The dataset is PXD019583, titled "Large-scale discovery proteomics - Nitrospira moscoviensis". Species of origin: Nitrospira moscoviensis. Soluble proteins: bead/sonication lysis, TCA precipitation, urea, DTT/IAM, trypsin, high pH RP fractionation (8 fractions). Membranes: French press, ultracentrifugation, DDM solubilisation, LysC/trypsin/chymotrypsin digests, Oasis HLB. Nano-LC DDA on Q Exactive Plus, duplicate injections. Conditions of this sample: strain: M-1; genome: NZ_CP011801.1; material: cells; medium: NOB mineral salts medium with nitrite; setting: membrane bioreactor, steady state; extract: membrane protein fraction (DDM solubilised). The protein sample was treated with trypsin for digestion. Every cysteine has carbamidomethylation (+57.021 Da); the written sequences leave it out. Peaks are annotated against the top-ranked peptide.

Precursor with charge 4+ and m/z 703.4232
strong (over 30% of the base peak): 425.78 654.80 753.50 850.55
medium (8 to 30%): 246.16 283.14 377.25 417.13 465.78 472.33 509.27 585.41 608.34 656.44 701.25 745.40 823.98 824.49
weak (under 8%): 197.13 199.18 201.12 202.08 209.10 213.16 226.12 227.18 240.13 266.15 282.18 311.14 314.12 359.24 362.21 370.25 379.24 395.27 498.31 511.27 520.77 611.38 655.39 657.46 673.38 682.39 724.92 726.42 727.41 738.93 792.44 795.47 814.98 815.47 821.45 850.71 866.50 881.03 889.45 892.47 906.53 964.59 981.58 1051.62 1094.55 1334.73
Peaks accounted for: internal LL-CO 199.18 | internal LS 201.12 | internal SN 202.08 | internal AH 209.10 | internal LL 227.18 | y2 246.16 | internal PPA 266.15 | internal PAI 282.18 | y3 359.24 | b4 370.25 | y7++ 377.25 | internal PAIL 395.27 | y8++ 425.78 | y4 472.33 | b5 498.31 | y5 585.41 | b6 611.38 | y6 656.44 | b13-H2O++ 673.38 | b13++ 682.39 | b7 726.42 | b14++ 738.93 | y7 753.50 | b15++ 795.47 | b16-H2O++ 814.98 | b16-NH3++ 815.47 | b16++ 823.98 | b16++ isotope 824.49 | y8 850.55 | y9 964.59 | y10 1051.62
Likeliest peptide: ALKGQIDKIAHSTLLGLSNPPAILLAR (very high)
Mods: none
Molecular formula: C127H220N36O35
Theoretical neutral mass: 2809.6542 Da
Bonds covered: 17 of 26
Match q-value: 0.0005
Order not fixed by the main ion series: A1-G4, K8-T13, A26-R27